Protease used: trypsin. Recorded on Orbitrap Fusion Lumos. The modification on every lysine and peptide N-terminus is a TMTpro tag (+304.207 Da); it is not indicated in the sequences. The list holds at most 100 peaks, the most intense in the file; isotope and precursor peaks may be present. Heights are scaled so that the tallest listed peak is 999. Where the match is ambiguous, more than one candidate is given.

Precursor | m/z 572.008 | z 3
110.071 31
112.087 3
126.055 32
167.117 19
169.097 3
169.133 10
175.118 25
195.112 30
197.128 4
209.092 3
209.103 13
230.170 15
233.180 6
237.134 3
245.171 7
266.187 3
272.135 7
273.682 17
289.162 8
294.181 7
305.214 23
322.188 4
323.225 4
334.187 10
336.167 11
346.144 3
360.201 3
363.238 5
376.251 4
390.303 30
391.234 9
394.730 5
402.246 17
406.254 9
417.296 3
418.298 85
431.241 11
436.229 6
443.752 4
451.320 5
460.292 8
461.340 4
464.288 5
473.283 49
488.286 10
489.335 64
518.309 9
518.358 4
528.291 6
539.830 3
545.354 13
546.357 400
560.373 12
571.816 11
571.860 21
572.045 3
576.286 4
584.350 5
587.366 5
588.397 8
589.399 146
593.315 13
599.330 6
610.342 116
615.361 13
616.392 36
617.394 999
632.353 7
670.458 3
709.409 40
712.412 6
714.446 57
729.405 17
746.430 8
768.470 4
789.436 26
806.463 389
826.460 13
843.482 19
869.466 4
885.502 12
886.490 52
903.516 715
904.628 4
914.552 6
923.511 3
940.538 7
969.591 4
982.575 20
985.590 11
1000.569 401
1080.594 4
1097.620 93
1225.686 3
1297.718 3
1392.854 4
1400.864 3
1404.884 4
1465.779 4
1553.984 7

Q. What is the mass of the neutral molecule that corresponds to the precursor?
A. Neutral mass = 3 × (m/z − 1.00728) = 1713.002 Da.

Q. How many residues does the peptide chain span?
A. 14 residues long.

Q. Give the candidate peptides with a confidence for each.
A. LAGAPPPPVHAINR
Est. probability: 0.99

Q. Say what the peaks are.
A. 110.071 is imm H, 112.087 is imm R-NH3, 167.117 is internal PP-CO, 169.097 is internal AP, 169.133 is internal PV-CO, 175.118 is y1, 195.112 is internal PP, 197.128 is internal PV, 209.103 is internal HA, 237.134 is internal VH, 272.135 is y2-NH3, 289.162 is y2, 294.181 is internal PPV, 305.214 is intact tag, 322.188 is internal HAI, 334.187 is internal PVH, 390.303 is a1, 391.234 is internal PPPV, 402.246 is y3, 418.298 is b1, 431.241 is internal PPVH, 436.229 is internal HAIN, 443.752 is y8-NH3²⁺, 461.340 is a2, 473.283 is y4, 488.286 is internal PPPPV, 489.335 is b2, 518.309 is internal PVHAI, 518.358 is a3, 528.291 is internal PPPVH, 546.357 is b3, 589.399 is a4, 593.315 is y5-NH3, 599.330 is internal PPPVHA, 610.342 is y5, 615.361 is internal PPVHAI, 617.394 is b4, 632.353 is internal PVHAIN, 709.409 is y6, 714.446 is b5, 789.436 is y7-NH3, 806.463 is y7, 886.490 is y8-NH3, 903.516 is y8, 1000.569 is y9, 1080.594 is y10-NH3, 1097.620 is y10, 1225.686 is y12